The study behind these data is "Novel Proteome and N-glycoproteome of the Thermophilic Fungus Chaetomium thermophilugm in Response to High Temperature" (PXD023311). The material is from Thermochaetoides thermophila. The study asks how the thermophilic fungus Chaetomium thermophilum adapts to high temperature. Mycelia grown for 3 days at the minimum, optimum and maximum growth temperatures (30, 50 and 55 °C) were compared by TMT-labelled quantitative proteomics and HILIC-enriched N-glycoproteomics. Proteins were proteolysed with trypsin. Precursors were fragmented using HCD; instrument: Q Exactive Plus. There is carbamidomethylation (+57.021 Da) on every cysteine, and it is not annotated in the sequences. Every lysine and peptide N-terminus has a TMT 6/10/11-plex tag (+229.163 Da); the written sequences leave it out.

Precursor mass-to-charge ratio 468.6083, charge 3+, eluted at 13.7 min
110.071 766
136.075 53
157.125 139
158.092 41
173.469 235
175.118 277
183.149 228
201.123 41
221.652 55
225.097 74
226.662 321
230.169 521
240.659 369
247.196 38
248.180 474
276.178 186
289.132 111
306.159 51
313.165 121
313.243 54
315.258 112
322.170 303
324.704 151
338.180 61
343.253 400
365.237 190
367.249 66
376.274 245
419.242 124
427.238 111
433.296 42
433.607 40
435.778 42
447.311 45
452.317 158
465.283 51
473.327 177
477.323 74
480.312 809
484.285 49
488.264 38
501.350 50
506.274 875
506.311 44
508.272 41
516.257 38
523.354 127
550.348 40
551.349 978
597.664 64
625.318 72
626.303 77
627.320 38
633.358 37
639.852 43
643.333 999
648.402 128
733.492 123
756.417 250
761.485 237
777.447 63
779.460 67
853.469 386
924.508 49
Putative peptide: LHAPIHSIMR
ID confidence: 99%
Calculated monoisotopic mass: 1402.8070 Da | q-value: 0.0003 | Protein: Uncharacterized protein (CTHT_0058120, G0SCR1) | Neutral mass: 1402.803 Da | Order taken from the database: none
Assigned peaks: {"643.333": "y5", "551.349": "b3", "506.274": "y4", "480.312": "b2", "110.071": "imm H", "230.169": "cleaved tag", "343.253": "b1", "853.469": "y7", "240.659": "b2 2+", "322.170": "y5 2+", "175.118": "y1", "756.417": "y6", "761.485": "b5", "276.178": "b3 2+", "452.317": "a2", "324.704": "b4 2+", "648.402": "b4", "523.354": "a3", "419.242": "y3", "733.492": "a5", "313.165": "y5-H2O 2+", "315.258": "a1", "427.238": "y7 2+", "289.132": "y2-NH3", "626.303": "y5-NH3", "225.097": "int. HS", "625.318": "y5-H2O", "338.180": "int. IHS", "306.159": "y2", "484.285": "b7-H2O 2+", "924.508": "y8", "158.092": "y1-NH3", "201.123": "int. SI", "488.264": "y4-H2O"}